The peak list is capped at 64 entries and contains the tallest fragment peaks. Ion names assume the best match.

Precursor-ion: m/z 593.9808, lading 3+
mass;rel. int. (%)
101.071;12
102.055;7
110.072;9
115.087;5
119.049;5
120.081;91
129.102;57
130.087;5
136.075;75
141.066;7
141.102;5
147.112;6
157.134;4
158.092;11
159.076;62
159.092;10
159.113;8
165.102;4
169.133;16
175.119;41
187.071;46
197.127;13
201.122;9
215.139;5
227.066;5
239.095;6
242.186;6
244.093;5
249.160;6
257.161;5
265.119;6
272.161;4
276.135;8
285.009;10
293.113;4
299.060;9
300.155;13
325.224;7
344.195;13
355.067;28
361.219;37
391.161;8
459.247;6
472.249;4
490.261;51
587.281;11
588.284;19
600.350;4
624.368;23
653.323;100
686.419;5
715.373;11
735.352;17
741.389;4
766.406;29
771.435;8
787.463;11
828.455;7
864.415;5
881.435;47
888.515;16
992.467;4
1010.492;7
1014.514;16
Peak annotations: [(175.119, "y1"), (361.219, "y3"), (490.261, "y4"), (653.323, "y5"), (766.406, "y6"), (881.435, "y7"), (187.071, "b2"), (300.155, "b3"), (624.368, "b6"), (771.435, "b7"), (1014.514, "b9"), (158.092, "y1-NH3"), (257.161, "y2-NH3"), (344.195, "y3-NH3"), (472.249, "y4-H2O"), (864.415, "y7-NH3"), (992.467, "y8-NH3"), (159.076, "a2"), (272.161, "a3"), (169.133, "int. PV-CO"), (197.127, "int. PV"), (242.186, "int. LK"), (244.093, "int. QD"), (265.119, "int. YE-CO"), (276.135, "int. FQ"), (293.113, "int. YE"), (325.224, "int. KPV"), (391.161, "int. FQD"), (587.281, "int. PVFQD"), (101.071, "Q immonium"), (102.055, "E immonium"), (120.081, "F immonium"), (136.075, "Y immonium")]
Leading candidate: DALKPVFQDLYESVR
Probability: 0.99
Also possible: -
Molecular formula: C81H126N20O25 | Share of listed intensity explained: 72% | Bond coverage: 10 of 14 | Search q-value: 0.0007 | Source protein: Ketol-acid reductoisomerase, mitochondrial (DASC09_019000, A0AAV5QJB1) | Residues: 337-351 | Measured neutral mass: 1778.921 Da | Stretches of unproven order: D1-A2, K4-V6, S13-V14

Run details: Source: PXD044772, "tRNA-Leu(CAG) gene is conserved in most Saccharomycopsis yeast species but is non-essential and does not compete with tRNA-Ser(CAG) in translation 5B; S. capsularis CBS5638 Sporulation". The origin of the sample is Saccharomycopsis capsularis. Sample conditions: strain: CBS5638; material: cells; treatment: sporulation; time: 24 days; medium: YM agar. Protein cleavage by trypsin. Mass spectrometer: Q Exactive. The peak lists were processed by MaxQuant, which moves fragments of known charge to their 1+ m/z.